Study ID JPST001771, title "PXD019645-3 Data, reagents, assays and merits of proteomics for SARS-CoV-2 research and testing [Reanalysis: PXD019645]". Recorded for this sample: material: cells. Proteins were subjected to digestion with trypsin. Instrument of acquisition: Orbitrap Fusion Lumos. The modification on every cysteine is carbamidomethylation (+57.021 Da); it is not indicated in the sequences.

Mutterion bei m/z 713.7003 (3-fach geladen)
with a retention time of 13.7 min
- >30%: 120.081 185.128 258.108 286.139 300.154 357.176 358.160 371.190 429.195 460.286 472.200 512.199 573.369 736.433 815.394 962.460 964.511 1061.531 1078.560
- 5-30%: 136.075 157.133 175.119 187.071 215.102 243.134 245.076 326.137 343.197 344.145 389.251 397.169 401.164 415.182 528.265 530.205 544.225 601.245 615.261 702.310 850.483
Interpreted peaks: 120.081 = imm F, 136.075 = imm Y, 157.133 = internal LA-CO, 175.119 = y1, 185.128 = internal LA, 243.134 = internal EL, 389.251 = y3, 460.286 = y4, 573.369 = y5, 702.310 = b5, 736.433 = y6, 815.394 = b6, 850.483 = y7, 962.460 = b7, 964.511 = y8, 1061.531 = b8, 1078.560 = y9
Proposed peptide: KEWEELFVNNNYLATIR
How sure: 0.99
Runners-up: nothing close
Modifications: none
Error: -0.3 ppm
Share of listed intensity explained: 51%
Bond coverage: 11 of 16
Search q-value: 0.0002